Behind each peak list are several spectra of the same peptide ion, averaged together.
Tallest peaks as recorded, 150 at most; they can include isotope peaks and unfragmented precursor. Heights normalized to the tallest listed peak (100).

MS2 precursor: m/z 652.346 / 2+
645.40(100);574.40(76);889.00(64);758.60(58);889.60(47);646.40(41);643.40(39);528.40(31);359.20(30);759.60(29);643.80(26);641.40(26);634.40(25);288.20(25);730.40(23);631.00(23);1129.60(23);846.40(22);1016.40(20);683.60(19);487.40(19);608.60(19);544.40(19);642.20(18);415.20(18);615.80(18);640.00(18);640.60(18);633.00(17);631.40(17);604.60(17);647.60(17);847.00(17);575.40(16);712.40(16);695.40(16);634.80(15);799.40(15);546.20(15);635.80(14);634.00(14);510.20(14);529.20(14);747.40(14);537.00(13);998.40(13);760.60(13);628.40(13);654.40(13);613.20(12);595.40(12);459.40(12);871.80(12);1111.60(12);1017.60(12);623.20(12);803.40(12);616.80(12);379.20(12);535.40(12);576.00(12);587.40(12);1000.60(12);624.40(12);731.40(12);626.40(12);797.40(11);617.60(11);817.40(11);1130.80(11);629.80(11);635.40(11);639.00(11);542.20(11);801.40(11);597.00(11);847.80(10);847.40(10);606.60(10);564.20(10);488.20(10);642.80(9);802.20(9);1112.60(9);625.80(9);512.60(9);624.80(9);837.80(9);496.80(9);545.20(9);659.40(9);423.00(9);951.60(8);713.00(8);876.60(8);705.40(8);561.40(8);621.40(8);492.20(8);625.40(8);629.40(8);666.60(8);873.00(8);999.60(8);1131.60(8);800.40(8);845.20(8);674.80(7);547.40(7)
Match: ESSEIIASQALR
Confidence: very high, 99%
Modified residues: none
Chemical formula: C54H94N16O21
Calculated monoisotopic mass: 1302.6779 Da
Matched intensity: 36%
Stretches of unproven order: E1-S3, E4-I5
Peak assignments: 645.40: y6 | 574.40: y5 | 758.60: y7 | 646.40: y6 M+1 | 643.40: p-H2O 2+ | 528.40: b5-H2O | 359.20: y3 | 759.60: y7 M+1 | 288.20: y2 | 730.40: b7 | 1129.60: b11 | 487.40: y4 | 415.20: b4-H2O | 575.40: y5 M+1 | 712.40: b7-H2O | 799.40: b8-H2O | 546.20: b5 | 628.40: y6-NH3 | 1111.60: b11-H2O | 1000.60: y9 | 731.40: b7 M+1 | 817.40: b8 | 659.40: b6

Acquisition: The sample was prepared from Danio rerio. These are CID spectra. Fragment tolerance: 0.5 m/z.